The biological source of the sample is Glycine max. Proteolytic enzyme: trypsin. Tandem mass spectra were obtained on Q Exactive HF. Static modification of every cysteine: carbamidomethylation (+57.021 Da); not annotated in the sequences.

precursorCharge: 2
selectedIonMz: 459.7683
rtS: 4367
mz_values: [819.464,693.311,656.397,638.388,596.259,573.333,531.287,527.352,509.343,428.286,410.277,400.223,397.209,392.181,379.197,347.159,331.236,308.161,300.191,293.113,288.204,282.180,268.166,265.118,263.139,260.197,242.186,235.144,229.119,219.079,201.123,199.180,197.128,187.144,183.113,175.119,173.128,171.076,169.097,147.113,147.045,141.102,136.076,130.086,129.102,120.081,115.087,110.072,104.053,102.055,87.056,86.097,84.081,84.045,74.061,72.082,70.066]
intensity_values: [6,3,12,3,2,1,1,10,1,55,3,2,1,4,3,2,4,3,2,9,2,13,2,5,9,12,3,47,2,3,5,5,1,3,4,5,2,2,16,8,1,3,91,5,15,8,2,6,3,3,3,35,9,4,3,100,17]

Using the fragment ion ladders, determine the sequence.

The precursor has m/z 459.7683 and charge 2+, which gives a neutral mass of 917.522 Da.

We read the y series from the C-terminus, starting from water plus a proton (19.018):
y1 147.113: +128.095 = K
y2 260.197: +113.084 = L/I
y3 331.236: +71.039 = A
y4 428.286: +97.050 = P
y5 527.352: +99.066 = V
y6 656.397: +129.045 = E
y7 819.464: +163.067 = Y
Spacing between the final y ion and MH+: 99.07 = V

b series | from N-terminus | start H+ (1.007):
b2 263.139: +262.132 = a gap (could be V + Y, in either order)
b3 392.181: +129.042 = E

The matched peptide reads VYEVPALK and has a calculated mass of 917.522 Da. The ladders do not distinguish L from I.

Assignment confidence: very high
Peak annotations: immonium P (70.07), immonium V (72.08), immonium E-H2O (84.05), immonium K-NH3 (84.08), immonium L/I (86.10), immonium E (102.06), y1-H2O (129.10), y1-NH3 (130.09), immonium Y (136.08), int(PA-CO) (141.10), y1 (147.11), int(PA) (169.10), int(VP) (197.13), int(EV-CO) (201.12), int(EV) (229.12), a2 (235.14), y2-H2O (242.19), y2 (260.20), b2 (263.14), int(YE-CO) (265.12), int(VPA) (268.17), int(PAL) (282.18), int(YE) (293.11), y3 (331.24), b3 (392.18), int(EVPA) (397.21), y4-H2O (410.28), y4 (428.29), y5 (527.35), y6-H2O (638.39), y6 (656.40), y7 (819.46)